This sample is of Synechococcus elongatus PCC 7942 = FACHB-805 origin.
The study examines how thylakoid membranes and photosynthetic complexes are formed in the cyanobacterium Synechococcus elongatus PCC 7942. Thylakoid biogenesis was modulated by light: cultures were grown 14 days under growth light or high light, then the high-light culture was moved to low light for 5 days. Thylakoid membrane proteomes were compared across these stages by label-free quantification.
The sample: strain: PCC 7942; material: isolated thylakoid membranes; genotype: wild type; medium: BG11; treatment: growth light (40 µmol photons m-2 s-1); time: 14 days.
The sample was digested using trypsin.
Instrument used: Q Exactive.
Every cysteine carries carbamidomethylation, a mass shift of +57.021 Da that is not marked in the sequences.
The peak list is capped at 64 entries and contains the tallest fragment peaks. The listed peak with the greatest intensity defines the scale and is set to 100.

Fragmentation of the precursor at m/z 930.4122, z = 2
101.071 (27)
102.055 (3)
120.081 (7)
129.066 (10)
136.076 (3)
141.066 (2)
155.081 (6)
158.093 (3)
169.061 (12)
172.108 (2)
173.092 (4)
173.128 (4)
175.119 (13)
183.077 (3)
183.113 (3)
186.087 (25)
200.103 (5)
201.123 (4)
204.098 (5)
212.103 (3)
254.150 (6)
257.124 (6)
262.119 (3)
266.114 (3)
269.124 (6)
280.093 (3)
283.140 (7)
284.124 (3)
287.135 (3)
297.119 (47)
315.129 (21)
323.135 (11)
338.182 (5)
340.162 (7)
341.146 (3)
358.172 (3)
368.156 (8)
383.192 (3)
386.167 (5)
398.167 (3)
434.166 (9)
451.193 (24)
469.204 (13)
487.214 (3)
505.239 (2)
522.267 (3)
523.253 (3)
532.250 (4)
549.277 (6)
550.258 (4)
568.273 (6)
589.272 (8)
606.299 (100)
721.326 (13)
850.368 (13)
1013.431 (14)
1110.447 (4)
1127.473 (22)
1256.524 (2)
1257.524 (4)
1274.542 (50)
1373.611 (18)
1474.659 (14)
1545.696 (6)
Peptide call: EGQATVFNYEDGPNYR
Reliability: 99%
PTMs: none
Chemical formula: C81H114N22O29
Intensity explained: 82%
Bonds covered: 12 of 15
Cleavage: one end was not made by the enzyme
What each peak is: 101.071 -> imm Q; 102.055 -> a1; 120.081 -> imm F; 136.076 -> imm Y; 155.081 -> int GP; 158.093 -> y1-NH3; 169.061 -> b2-H2O; 172.108 -> int QA-CO; 173.092 -> int AT; 173.128 -> int TV-CO; 175.119 -> y1; 183.113 -> int TV-H2O; 186.087 -> int GQ; 200.103 -> int QA; 201.123 -> int TV; 212.103 -> int PN; 257.124 -> int GQA; 262.119 -> int FN; 269.124 -> int GPN; 287.135 -> a3; 297.119 -> b3-H2O; 315.129 -> b3; 338.182 -> y2; 358.172 -> a4; 368.156 -> b4-H2O; 386.167 -> b4; 469.204 -> b5-H2O; 487.214 -> b5; 532.250 -> y4-NH3; 549.277 -> y4; 568.273 -> b6-H2O; 589.272 -> y5-NH3; 606.299 -> y5; 721.326 -> y6; 850.368 -> y7; 1013.431 -> y8; 1110.447 -> y9-NH3; 1127.473 -> y9; 1256.524 -> y10-H2O; 1257.524 -> y10-NH3; 1274.542 -> y10; 1373.611 -> y11; 1474.659 -> y12; 1545.696 -> y13